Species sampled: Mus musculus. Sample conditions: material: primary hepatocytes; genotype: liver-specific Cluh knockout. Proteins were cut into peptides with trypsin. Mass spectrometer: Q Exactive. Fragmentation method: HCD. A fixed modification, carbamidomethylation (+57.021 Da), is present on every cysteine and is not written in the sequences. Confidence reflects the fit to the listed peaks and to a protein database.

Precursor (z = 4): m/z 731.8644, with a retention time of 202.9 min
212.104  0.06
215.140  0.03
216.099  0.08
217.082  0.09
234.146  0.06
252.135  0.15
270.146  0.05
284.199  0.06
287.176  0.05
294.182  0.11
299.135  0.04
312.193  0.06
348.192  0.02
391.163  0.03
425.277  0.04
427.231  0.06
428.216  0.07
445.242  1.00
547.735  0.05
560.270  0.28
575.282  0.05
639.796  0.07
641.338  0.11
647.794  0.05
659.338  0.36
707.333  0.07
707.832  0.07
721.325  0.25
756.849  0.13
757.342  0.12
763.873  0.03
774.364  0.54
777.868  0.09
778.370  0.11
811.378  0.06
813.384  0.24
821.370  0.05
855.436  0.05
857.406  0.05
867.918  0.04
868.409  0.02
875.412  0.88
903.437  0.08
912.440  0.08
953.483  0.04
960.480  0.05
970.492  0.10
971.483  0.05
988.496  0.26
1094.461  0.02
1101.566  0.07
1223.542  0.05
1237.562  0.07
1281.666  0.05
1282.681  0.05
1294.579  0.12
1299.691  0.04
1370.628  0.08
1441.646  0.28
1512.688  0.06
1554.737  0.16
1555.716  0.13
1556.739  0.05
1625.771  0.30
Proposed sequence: IAFGGEMDEATRYLAPTILTDVDPNSK
ID confidence: very strong, 99%
Mods: none
Formula: C128H202N32O44S
Calculated monoisotopic mass: 2923.4273 Da
Precursor error: +0.4 ppm
Cleavages seen: 14 of 26
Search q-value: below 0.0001
Neutral mass: 2923.428 Da
Ions assigned:
212.104  0.06 [internal-PN]
215.140  0.03 [internal-TI]
216.099  0.08 [?]
217.082  0.09 [internal-TD]
234.146  0.06 [y2]
252.135  0.15 [internal-APT-H2O]
270.146  0.05 [internal-APT]
284.199  0.06 [?]
287.176  0.05 [?]
294.182  0.11 [internal-PTI-H2O]
299.135  0.04 [internal-PNS]
312.193  0.06 [internal-PTI]
348.192  0.02 [y3]
391.163  0.03 [internal-FGGE]
425.277  0.04 [internal-PTIL]
427.231  0.06 [y4-H2O]
428.216  0.07 [y4-NH3]
445.242  1.00 [y4]
547.735  0.05 [?]
560.270  0.28 [y5]
575.282  0.05 [b6]
639.796  0.07 [b12++]
641.338  0.11 [?]
647.794  0.05 [?]
659.338  0.36 [y6]
707.333  0.07 [?]
707.832  0.07 [?]
721.325  0.25 [b13++]
756.849  0.13 [?]
757.342  0.12 [y7-NH3]
763.873  0.03 [?]
774.364  0.54 [y7]
777.868  0.09 [b14++]
778.370  0.11 [b14++ isotope]
811.378  0.06 [?]
813.384  0.24 [b15++]
821.370  0.05 [?]
855.436  0.05 [?]
857.406  0.05 [y8-H2O]
867.918  0.04 [?]
868.409  0.02 [?]
875.412  0.88 [y8]
903.437  0.08 [b17-H2O++]
912.440  0.08 [b17++]
953.483  0.04 [?]
960.480  0.05 [b18-NH3++]
970.492  0.10 [y9-H2O]
971.483  0.05 [y9-NH3]
988.496  0.26 [y9]
1094.461  0.02 [?]
1101.566  0.07 [?]
1223.542  0.05 [?]
1237.562  0.07 [?]
1281.666  0.05 [y12-H2O]
1282.681  0.05 [?]
1294.579  0.12 [?]
1299.691  0.04 [y12]
1370.628  0.08 [?]
1441.646  0.28 [b13]
1512.688  0.06 [?]
1554.737  0.16 [b14]
1555.716  0.13 [?]
1556.739  0.05 [?]
1625.771  0.30 [b15]